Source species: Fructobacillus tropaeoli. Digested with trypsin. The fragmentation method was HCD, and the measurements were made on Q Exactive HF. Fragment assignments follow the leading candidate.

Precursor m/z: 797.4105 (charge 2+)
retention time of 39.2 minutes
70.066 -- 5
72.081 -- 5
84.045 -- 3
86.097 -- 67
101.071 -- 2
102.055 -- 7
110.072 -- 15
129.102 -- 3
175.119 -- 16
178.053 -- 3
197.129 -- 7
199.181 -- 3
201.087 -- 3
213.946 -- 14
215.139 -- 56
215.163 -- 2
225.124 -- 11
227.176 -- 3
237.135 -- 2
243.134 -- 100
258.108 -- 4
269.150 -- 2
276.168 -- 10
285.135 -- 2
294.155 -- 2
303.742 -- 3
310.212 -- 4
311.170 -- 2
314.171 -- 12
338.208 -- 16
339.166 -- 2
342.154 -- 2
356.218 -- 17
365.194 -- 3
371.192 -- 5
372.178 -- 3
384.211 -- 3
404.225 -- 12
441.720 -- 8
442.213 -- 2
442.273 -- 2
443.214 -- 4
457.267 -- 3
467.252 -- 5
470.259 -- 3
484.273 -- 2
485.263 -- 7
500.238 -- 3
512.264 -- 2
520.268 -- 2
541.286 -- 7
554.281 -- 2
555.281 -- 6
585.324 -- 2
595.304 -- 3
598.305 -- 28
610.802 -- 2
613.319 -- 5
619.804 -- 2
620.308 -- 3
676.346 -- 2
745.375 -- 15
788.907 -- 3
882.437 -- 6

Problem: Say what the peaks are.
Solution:
| m/z | ion |
|---|---|
| 175.119 | y1 +R |
| 276.168 | y2 +T |
| 404.225 | y3 +Q |
| 541.286 | y4 +H |
| 598.305 | y5 +G |
| 745.375 | y6 +F |
| 882.437 | y7 +H |
| 441.720 | y7 2+ |
| 555.281 | y10 2+ +AGV |
| 619.804 | y11 2+ +E |
| 676.346 | y12 2+ +L |
| 243.134 | b2 +EL |
| 356.218 | b3 +L |
| 485.263 | b4 +E |
| 613.319 | b6 +AG |
| 610.802 | y11-H2O 2+ |
| 225.124 | b2-H2O |
| 338.208 | b3-H2O |
| 467.252 | b4-H2O |
| 595.304 | b6-H2O |
| 102.055 | a1 |
| 215.139 | a2 |
| 457.267 | a4 |
| 585.324 | a6 |
| 199.181 | LL-CO internal |
| 201.087 | EA internal |
| 227.176 | LL internal |
| 237.135 | VH internal |
| 258.108 | EAG internal |
| 285.135 | HF internal |
| 294.155 | GVH internal |
| 314.171 | LEA internal |
| 342.154 | HFG internal |
| 365.194 | AGVH internal |
| 371.192 | LEAG internal |
| 72.081 | immonium V |
| 84.045 | immonium E-H2O |
| 86.097 | immonium L/I |
| 101.071 | immonium Q |
| 110.072 | immonium H |
| 620.308 | y11 2+ M+1 |

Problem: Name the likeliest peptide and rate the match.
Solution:
  ELLEAGVHFGHQTR | very strong, 99%

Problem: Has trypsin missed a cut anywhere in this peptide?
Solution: There are none.